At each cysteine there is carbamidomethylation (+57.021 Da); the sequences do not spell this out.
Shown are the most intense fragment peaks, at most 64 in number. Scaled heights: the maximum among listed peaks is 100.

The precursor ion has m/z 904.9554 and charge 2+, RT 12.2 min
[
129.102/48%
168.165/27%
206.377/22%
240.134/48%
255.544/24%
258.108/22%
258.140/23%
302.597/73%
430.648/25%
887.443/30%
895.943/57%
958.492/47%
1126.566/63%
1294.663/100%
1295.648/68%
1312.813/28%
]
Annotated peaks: 129.102 = y1-H2O, 240.134 = int(APA), 258.108 = b2, 895.943 = precursor-H2O++, 958.492 = y10, 1126.566 = y12, 1294.663 = y14
Proposed sequence: QEEKPAPAPAEGTEAGVK
Match confidence: tentative, 60%
Precursor neutral mass: 1807.896 Da

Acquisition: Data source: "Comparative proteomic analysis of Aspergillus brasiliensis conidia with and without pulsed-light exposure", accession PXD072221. Taxon: Aspergillus brasiliensis CBS 101740. Recorded for this sample: strain: CBS 101740; material: conidia; treatment: untreated control; dose: 0 J/cm2. Protease used: trypsin. The experiment used Q Exactive HF as its mass spectrometer.